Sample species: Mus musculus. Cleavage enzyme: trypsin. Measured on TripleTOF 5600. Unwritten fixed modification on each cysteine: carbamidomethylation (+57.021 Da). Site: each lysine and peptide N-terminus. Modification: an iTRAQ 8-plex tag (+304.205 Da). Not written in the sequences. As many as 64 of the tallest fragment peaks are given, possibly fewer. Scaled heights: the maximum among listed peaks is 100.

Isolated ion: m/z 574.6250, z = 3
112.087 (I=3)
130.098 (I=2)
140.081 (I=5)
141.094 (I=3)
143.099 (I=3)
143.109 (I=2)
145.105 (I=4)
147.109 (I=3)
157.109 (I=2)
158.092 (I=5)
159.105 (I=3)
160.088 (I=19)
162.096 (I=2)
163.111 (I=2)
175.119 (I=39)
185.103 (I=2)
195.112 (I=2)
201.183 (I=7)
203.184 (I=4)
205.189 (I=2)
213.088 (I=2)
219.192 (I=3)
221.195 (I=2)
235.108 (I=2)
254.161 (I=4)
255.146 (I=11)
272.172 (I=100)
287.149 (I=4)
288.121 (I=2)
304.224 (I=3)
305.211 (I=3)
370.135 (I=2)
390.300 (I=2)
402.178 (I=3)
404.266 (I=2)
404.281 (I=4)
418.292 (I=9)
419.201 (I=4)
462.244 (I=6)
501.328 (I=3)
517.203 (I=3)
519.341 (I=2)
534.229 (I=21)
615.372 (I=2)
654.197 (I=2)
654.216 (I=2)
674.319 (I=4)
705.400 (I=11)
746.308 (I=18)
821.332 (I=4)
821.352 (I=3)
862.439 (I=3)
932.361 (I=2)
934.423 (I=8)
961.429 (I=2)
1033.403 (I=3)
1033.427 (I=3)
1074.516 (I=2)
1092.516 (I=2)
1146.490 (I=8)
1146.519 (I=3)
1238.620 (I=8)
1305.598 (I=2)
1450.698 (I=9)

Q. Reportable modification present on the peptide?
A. None.

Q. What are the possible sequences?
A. LTADFRDDPDPR (firm, 98%)

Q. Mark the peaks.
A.
m/z 112.09: immonium R-NH3
m/z 157.11: y(1)-H2O
m/z 158.09: y(1)-NH3
m/z 175.12: y(1)
m/z 255.15: y(2)-NH3
m/z 272.17: y(2)
m/z 305.21: tag ion
m/z 390.30: a(1)
m/z 418.29: b(1)
m/z 419.20: internal DFR
m/z 501.33: b(2)-H2O
m/z 519.34: b(2)
m/z 534.23: internal DFRD
m/z 705.40: b(4)
m/z 1238.62: b(8)
m/z 1450.70: b(10)